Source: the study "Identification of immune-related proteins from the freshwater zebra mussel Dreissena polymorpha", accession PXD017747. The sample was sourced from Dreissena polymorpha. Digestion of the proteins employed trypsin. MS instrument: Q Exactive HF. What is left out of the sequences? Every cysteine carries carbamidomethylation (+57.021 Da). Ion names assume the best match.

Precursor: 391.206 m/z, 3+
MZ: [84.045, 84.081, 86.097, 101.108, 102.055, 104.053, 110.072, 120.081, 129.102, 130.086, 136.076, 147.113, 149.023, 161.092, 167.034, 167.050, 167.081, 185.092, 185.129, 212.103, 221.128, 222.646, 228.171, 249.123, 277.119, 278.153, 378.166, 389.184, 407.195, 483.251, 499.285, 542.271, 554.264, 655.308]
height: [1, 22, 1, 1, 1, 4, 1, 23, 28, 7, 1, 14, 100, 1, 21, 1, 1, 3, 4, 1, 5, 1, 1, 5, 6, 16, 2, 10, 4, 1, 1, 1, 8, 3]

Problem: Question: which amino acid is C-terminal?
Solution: K, lysine.

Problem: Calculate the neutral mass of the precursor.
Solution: (m/z − 1.00728) × 3 = 1170.596 Da.

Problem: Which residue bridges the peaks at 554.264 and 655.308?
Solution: A difference of 101.044 is observed; it matches threonine (T), residue mass 101.048.

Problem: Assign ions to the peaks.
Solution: 129.10 -> y1-H2O, 120.08 -> immonium F, 84.08 -> immonium K-NH3, 278.15 -> y2, 147.11 -> y1, 389.18 -> y3-H2O, 554.26 -> y4, 130.09 -> y1-NH3, 104.05 -> immonium M, 407.20 -> y3, 655.31 -> y5, 378.17 -> internal TFE, 84.05 -> immonium E-H2O, 102.06 -> immonium E, 101.11 -> immonium K, 499.29 -> b5-H2O, 228.17 -> b2

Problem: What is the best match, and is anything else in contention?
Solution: VKTSTTFEMK, probability 0.99

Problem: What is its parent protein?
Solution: Alpha-2-macroglobulin bait region domain-containing protein (DPMN_036569, A0A9D4MBR8), residues 282 to 291.